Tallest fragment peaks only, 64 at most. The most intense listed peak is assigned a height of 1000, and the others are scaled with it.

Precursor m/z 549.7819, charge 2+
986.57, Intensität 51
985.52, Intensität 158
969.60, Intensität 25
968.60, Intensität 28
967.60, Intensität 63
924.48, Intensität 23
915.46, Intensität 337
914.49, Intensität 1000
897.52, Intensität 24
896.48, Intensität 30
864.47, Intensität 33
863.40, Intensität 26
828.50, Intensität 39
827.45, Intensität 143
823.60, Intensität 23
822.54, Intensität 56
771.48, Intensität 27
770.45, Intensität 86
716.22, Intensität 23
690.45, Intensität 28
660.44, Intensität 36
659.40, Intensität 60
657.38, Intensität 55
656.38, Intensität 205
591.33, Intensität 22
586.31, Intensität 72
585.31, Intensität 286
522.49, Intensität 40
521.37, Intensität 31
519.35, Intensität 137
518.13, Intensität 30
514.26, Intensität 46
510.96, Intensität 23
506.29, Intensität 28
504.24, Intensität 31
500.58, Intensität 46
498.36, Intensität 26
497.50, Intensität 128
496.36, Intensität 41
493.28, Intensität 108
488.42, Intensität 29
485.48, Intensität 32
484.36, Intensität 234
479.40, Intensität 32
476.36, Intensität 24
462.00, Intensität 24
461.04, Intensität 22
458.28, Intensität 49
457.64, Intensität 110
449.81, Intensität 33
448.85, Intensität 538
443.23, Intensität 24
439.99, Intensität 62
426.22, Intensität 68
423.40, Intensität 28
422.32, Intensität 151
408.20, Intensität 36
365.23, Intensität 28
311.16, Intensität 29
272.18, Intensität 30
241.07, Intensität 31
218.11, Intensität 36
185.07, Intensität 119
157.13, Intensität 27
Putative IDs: {"IASGNAYGFAK": "secure, 99%"}
Mods: none
Calculated monoisotopic mass: 1097.5506 Da
Intensity explained: 78%
Bonds covered: 9 of 10
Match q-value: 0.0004
Measured neutral mass: 1097.549 Da
Specificity: one end was not made by the enzyme
Order not shown by the fragments: A10-K11
Matched peaks: {"y9": 914.49, "y9-H2O++": 448.85, "y9 13C": 915.46, "y5": 585.31, "y10-H2O++": 484.36, "y6": 656.38, "y10": 985.52, "y4": 422.32, "y8": 827.45, "b2": 185.07, "y9++": 457.64, "y10++": 493.28, "y7": 770.45, "y5 13C": 586.31, "b5-NH3": 426.22, "b7-H2O": 659.40, "y6 13C": 657.38, "y10 13C": 986.57, "b6": 514.26, "b6-H2O": 496.36, "y8 13C": 828.50, "y2": 218.11, "b9-NH3": 864.47, "b3": 272.18, "y9-H2O": 896.48, "b4-H2O": 311.16, "y3": 365.23, "y4 13C": 423.40, "y7 13C": 771.48, "a2": 157.13, "b9-H2O": 863.40, "b5": 443.23, "a10": 924.48}

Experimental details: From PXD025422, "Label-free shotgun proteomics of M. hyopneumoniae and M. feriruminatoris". The study's record names Mesomycoplasma hyopneumoniae 232 and Mycoplasma feriruminatoris. Whole-proteome label-free shotgun comparison of a slow-growing mycoplasma (M. hyopneumoniae) and a fast-growing one (M. feriruminatoris) to study proteome features linked to growth rate. Cells of each species were grown in their own medium, lysed with urea or SDS buffer, with two biological replicates per condition and species. Conditions of this sample: strain: 232; material: cells; medium: Hayflick medium without glucose with 0.5% sodium pyruvate; time: 48 h growth. The proteins were cleaved with trypsin. How were the spectra acquired? On LTQ Orbitrap Velos, using CID. Expect fragment mass errors of up to 0.5 m/z.